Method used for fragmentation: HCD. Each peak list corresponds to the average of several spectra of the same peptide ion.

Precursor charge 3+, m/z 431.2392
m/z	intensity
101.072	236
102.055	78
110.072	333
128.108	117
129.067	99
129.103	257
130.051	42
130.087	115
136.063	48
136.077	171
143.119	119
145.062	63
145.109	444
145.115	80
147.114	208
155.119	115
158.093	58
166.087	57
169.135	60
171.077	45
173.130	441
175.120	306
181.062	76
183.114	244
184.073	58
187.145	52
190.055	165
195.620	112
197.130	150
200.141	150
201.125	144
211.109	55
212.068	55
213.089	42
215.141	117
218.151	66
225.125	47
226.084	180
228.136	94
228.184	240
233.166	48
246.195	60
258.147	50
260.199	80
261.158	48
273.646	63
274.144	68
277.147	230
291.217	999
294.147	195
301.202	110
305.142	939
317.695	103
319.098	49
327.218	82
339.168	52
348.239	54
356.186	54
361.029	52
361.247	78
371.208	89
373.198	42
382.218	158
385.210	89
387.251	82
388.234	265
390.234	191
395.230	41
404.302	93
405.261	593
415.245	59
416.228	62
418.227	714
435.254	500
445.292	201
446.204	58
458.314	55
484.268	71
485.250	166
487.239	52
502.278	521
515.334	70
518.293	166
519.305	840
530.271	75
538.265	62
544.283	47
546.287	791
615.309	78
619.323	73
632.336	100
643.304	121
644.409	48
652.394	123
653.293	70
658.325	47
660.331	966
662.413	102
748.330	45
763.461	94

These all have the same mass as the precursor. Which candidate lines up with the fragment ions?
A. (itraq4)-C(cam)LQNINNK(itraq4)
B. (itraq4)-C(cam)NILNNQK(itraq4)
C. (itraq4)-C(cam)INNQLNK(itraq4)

A, i.e. (itraq4)-C(cam)LQNINNK(itraq4).

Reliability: confident, 99%
Assignments: y1 291.217; b4 660.331; b1 305.142; y3 519.305; b3 546.287; b2 418.227; y2 405.261; y3-NH3 502.278; intact tag 145.109; y2-NH3 388.234; immonium Q 101.072; a1 277.147; a2 390.234; a3 518.293; int. NI-CO 200.141; b4-NH3 643.304; a4 632.336; int. NI 228.136; y2-H2O 387.251